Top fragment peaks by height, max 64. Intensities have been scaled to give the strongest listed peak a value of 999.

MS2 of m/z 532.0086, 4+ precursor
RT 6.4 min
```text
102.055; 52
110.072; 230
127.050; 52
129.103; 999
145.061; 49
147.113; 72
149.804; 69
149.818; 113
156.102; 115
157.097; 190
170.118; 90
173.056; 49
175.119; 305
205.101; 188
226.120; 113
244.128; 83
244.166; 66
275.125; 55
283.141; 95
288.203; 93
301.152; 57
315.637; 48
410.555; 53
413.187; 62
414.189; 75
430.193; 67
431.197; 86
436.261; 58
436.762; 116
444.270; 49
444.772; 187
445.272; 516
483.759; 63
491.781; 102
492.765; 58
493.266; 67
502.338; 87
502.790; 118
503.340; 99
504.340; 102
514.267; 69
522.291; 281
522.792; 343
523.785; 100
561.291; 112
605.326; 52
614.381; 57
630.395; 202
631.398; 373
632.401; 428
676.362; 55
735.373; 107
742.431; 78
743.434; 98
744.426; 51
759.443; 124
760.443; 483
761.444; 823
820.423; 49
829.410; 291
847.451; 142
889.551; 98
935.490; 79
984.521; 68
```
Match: KHHEDEIDHHSK[hydroxyisobutyryl]EIER (35%)
Fragment annotation: 102.06: imm(E), 110.07: imm(H), 175.12: y(1), 315.64: b(5)-NH3++, 483.76: y(7)-H2O++, 492.77: y(7)++, 493.27: y(7)++ isotope, 561.29: y(8)++, 847.45: y(6), 984.52: y(7)

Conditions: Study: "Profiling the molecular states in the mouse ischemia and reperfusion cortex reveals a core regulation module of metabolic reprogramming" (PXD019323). The sample originates from Mus musculus. Cleaved with trypsin. Acquisition details: instrument Q Exactive Plus, fragmentation HCD.